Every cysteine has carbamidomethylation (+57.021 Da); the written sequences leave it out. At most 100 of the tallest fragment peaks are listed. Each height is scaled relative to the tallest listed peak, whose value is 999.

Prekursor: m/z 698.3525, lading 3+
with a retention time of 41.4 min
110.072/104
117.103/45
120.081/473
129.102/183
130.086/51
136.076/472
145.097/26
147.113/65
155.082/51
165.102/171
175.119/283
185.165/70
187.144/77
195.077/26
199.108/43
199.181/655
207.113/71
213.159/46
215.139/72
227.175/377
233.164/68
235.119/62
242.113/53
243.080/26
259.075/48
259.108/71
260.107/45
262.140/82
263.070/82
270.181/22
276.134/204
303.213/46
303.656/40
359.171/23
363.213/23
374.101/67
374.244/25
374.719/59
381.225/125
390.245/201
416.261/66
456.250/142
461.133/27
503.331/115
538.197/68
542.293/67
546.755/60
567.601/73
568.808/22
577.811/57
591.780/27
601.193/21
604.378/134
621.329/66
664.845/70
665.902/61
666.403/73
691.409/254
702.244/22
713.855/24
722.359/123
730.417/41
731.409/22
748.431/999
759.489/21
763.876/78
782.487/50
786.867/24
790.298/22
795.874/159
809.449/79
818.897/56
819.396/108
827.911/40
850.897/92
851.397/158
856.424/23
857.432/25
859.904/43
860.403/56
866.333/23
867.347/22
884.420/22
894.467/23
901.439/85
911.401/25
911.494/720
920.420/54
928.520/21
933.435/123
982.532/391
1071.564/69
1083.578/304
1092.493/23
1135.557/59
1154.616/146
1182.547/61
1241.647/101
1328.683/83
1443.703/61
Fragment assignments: y1 147.113; y2 303.213; y3 390.245; y4 503.331; y8 911.494; y8(2+) 456.250; y9 982.532; y12 1241.647; y12(2+) 621.329; y13 1328.683; y13(2+) 664.845; b11 1182.547; b11(2+) 591.780; y1-18 129.102; y1-17 130.086; y8-17 894.467; immonium H 110.072; immonium Y 136.076
Proposed peptides:
#1 VHRDEQSTASASAYSLSRK (prob. 0.99)
Formula: C86H141N29O32; Calculated mass: 2092.0297 Da; Explained intensity: 27%; Cleavages seen: 8 of 18; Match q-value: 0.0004; Organism: Zea mays; Measured neutral mass: 2092.036 Da

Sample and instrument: Recorded for this sample: material: SDS-PAGE gel band of immunoprecipitate; treatment: immunoprecipitation with monoclonal antibody; extract: antibody pull-down, in-gel digest. Protease for the digest: trypsin. Fragmentation was done with HCD.